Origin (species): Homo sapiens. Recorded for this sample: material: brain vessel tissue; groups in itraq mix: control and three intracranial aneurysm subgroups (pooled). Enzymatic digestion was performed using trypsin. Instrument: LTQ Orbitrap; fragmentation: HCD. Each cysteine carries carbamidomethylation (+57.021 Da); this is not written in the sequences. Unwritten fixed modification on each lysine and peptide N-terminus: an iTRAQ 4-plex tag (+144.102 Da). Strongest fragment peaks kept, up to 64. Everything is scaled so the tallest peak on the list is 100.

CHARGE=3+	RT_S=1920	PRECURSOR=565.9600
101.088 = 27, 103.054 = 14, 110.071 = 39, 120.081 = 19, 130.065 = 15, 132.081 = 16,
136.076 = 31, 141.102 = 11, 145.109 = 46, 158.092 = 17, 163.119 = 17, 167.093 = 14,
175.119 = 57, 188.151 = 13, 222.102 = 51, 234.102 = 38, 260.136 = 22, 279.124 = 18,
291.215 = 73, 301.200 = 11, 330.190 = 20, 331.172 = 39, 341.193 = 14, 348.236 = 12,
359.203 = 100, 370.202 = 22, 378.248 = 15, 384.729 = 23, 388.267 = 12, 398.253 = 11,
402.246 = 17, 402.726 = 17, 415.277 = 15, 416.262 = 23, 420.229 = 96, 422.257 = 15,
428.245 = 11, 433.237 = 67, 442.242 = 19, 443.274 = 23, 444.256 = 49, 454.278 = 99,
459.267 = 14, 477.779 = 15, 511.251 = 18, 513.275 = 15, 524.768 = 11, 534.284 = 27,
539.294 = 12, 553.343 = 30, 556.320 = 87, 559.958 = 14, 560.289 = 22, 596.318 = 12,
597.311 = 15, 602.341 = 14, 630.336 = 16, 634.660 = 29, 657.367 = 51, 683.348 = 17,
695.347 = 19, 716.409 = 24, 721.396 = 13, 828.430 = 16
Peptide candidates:
* N[Deamidated]ALWHTGNTPGQVR, 0.99
Theoretical neutral mass: 1694.8611 Da
Explained intensity: 35%
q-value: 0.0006
Residues the ladder does not order: H5-T6, G7-N8, Q12-V13
Fragment annotation:
  110.071 imm H
  145.109 tag ion
  158.092 y1-NH3
  175.119 y1
  260.136 b1
  331.172 b2
  402.246 y3
  416.262 a3
  442.242 y4-NH3
  444.256 b3
  459.267 y4
  511.251 b8-H2O^2+
  524.768 y10-H2O^2+
  539.294 y5-NH3
  556.320 y5
  559.958 prec-H2O^3+
  560.289 prec-NH3^3+
  602.341 a4
  630.336 b4
  657.367 y6
  683.348 y12^2+
  828.430 y8